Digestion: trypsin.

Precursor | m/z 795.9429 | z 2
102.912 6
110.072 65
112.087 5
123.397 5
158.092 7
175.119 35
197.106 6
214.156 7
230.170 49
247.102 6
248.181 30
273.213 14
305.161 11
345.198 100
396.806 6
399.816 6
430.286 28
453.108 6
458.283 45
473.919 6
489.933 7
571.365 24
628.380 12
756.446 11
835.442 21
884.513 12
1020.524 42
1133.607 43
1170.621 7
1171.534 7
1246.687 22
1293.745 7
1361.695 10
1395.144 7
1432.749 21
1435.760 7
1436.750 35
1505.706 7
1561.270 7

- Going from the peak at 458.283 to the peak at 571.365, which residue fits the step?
  The spacing comes out at 113.082. That corresponds to leucine or isoleucine (L/I), residue mass 113.084.

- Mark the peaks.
  - y1+ +R, 175.119
- y8+, 835.442
- y10+ +GQ, 1020.524
- y11+ +L, 1133.607
- y12+ +I, 1246.687
- b1+ +[TMT6plex]-D, 345.198
- b2+ +I, 458.283
- b3+ +L, 571.365
- b4+ +G, 628.380
- b5+ +Q, 756.446
- b7+ +GA, 884.513
- b10+ +TAN, 1170.621
- y1-NH3+, 158.092
- y2-NH3+, 305.161
- a2+, 430.286
- Imm-R-NH3, 112.087
- whole tag, 230.170

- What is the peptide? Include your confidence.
  [TMT6plex]-DILGQGATANVFR
Match confidence: very strong

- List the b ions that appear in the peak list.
  b1, b2, b3, b4, b5, b7 and b10.

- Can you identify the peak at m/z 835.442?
  That's y8+ at m/z 835.442, in other words the last 8 residues (GATANVFR), charge 1+.